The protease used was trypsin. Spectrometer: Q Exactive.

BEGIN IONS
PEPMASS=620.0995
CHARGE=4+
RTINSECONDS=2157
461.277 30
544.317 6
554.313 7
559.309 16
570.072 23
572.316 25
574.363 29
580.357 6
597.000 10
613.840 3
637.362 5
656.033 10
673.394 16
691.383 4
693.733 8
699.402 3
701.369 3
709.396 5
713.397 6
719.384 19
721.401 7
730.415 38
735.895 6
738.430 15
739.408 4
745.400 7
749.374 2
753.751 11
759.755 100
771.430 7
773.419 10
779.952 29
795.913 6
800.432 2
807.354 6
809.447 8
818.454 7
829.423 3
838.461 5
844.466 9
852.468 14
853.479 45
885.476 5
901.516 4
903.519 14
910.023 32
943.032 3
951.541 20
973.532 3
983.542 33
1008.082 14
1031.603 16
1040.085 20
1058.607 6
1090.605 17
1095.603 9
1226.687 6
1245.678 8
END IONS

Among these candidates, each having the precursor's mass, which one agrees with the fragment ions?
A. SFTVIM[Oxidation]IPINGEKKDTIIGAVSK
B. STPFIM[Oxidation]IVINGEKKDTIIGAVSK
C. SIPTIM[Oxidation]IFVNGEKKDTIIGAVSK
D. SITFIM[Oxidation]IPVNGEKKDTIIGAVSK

Answer: C
Matches (b and y ions) = 7 for A, 7 for B, 16 for C and 9 for D.

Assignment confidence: almost certain, 99%
Interpreted peaks: y5 = 461.277; y6 = 574.363; y9 = 903.519; y10 = 1031.603; y11(2+) = 580.357; y13(2+) = 673.394; y14(2+) = 730.415; y15(2+) = 779.952; y16(2+) = 853.479; y17(2+) = 910.023; y18(2+) = 983.542; y18(3+) = 656.033; y19(2+) = 1040.085; y19(3+) = 693.733; y20(2+) = 1090.605; y21(3+) = 759.755; y21(4+) = 570.072; y14-18(2+) = 721.401; y15-17(2+) = 771.430; y16-18(2+) = 844.466; y17-17(2+) = 901.516; y18-64(2+) = 951.541; y19-64(2+) = 1008.082; y20-64(2+) = 1058.607; internal-PTIM[Oxidation]I = 572.316; internal-PTIM[Oxidation]IF = 719.384